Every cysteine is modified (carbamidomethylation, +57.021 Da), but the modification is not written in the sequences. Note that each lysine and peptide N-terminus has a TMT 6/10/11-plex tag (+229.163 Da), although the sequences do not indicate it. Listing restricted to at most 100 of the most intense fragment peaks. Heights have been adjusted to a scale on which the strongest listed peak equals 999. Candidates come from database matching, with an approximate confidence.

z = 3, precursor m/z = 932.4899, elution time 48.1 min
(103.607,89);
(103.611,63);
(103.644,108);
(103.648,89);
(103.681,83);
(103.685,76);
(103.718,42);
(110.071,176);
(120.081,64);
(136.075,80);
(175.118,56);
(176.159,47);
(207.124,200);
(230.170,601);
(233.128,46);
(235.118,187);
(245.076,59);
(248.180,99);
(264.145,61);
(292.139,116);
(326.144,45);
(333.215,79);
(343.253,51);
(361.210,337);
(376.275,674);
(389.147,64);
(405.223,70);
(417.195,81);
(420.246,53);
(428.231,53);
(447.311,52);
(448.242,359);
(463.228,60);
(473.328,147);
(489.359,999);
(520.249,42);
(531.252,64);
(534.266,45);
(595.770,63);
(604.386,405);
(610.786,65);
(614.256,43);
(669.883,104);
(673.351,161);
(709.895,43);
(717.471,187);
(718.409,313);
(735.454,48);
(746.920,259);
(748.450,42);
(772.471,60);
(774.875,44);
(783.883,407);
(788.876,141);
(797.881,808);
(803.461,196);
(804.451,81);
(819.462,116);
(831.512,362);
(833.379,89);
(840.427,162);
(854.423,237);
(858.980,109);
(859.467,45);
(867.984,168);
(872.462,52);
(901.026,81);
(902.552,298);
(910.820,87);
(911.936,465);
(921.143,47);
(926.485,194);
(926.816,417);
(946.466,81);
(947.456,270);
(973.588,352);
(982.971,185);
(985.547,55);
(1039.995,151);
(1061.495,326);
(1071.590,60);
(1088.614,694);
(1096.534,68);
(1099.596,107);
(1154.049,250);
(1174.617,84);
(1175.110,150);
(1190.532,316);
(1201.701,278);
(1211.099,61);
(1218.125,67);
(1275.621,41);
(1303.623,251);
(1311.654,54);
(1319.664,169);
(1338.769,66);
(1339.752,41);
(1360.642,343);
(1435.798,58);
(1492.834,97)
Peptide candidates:
  MSPQCLDELGPHIDAANIDLK	99%
Chemical formula: C115[13C]8H201N29[15N]2O38S2
Calculated monoisotopic mass: 2794.4399 Da
Mass error: +2.8 ppm
Cleavages seen: 19 of 20
Species: Oceanidesulfovibrio marinus
Precursor neutral mass: 2794.448 Da
Interpreted peaks:
ion	m/z
imm H	110.07
internal PH-CO	207.12
whole tag	230.17
internal PH	235.12
internal DE	245.08
internal GPH	292.14
a1	333.22
b1	361.21
y1	376.28
internal CLD	389.15
internal LGPH	405.22
a2	420.25
b2	448.24
internal PHID	463.23
y2	489.36
internal PHIDA	534.27
y3	604.39
internal PQCLD	614.26
y10++	669.88
b4	673.35
y11-NH3++	709.90
y4	717.47
y11++	718.41
y12++	746.92
b12-H2O++	788.88
b12++	797.88
y13++	803.46
y5	831.51
b5	833.38
b13++	854.42
y14-H2O++	858.98
y14-NH3++	859.47
y14++	867.98
y6	902.55
b14++	911.94
p-H2O+++	926.49
p-NH3+++	926.82
b6	946.47
b15++	947.46
y7	973.59
b16++	982.97
b17++	1040.00
b7	1061.50
y8-NH3	1071.59
y8	1088.61
b18++	1096.53
b19++	1154.05
y19++	1174.62
y19++ 13C	1175.11
b8	1190.53
y9	1201.70
y20++	1218.13
a9	1275.62
b9	1303.62
b10	1360.64
y11	1435.80
y12	1492.83

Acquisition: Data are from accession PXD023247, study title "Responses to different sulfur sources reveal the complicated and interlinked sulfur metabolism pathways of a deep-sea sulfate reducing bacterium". Organism of origin: Oceanidesulfovibrio marinus. Conditions of this sample: run type: fraction series; strain: CS1; material: cells. Protein digestion was performed with trypsin. Spectra were recorded on Q Exactive Plus using HCD fragmentation.